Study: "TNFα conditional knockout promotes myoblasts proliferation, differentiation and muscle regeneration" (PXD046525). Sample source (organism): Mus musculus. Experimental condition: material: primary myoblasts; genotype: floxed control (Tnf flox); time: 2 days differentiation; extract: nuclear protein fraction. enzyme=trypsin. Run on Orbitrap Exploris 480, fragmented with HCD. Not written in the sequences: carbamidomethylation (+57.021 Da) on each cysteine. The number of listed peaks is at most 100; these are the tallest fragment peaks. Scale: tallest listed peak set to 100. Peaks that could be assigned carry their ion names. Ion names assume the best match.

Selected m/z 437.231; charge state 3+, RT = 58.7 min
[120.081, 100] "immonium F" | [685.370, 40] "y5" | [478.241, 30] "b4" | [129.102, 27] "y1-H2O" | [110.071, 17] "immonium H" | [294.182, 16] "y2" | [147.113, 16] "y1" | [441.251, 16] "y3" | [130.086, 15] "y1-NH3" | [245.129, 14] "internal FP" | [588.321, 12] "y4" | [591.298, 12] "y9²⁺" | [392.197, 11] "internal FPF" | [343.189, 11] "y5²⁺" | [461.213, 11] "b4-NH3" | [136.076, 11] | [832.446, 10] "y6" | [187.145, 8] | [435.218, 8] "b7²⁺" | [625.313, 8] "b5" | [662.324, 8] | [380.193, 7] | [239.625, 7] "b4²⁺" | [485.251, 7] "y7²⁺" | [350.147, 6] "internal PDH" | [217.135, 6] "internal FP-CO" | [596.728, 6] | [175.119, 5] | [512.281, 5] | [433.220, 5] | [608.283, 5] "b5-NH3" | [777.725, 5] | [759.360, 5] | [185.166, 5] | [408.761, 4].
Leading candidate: KPDHFPFFFK [0.99]
Molecular formula: C68H88N14O13
Calculated monoisotopic mass: 1308.6655 Da
Source protein: RNA helicase aquarius (Aqr, Q8CFQ3)
Taxon: Mus musculus